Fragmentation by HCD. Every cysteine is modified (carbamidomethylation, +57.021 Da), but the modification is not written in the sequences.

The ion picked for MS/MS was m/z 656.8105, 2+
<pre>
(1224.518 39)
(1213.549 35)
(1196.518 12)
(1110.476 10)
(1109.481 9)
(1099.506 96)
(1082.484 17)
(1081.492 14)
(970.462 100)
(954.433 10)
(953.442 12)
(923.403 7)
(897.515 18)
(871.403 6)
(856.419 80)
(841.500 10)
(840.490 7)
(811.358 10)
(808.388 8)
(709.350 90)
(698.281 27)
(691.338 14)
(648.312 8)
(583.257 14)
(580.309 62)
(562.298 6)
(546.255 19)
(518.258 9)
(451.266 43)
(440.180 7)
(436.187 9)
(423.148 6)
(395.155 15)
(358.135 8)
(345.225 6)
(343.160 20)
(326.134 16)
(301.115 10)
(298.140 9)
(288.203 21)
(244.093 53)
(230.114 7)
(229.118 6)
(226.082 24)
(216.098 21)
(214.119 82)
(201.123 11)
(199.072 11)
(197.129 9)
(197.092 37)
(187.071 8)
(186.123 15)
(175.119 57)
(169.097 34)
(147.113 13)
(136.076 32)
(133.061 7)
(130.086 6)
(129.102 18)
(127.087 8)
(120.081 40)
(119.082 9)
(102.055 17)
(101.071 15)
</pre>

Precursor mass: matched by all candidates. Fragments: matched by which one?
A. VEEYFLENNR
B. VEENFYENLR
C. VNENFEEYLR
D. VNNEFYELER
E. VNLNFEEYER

The answer is C. Number of matched b and y ions: 3 for A, 4 for B, 11 for C, 6 for D and 4 for E.

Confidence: 0.99
Fragment matches: {"y1": 175.119, "y2": 288.203, "y3": 451.266, "y4": 580.309, "y5": 709.350, "y6": 856.419, "y7": 970.462, "y8": 1099.506, "y9": 1213.549, "b2": 214.119, "b3": 343.160, "y4-H2O": 562.298, "y5-H2O": 691.338, "y7-NH3": 953.442, "y8-H2O": 1081.492, "y8-NH3": 1082.484, "y9-NH3": 1196.518, "b2-NH3": 197.092, "b3-NH3": 326.134, "b4-NH3": 440.180, "a2": 186.123, "int NE-CO": 216.098, "int NE-H2O": 226.082, "int NE": 244.093, "int NEN": 358.135, "imm. E": 102.055, "imm. F": 120.081, "imm. Y": 136.076}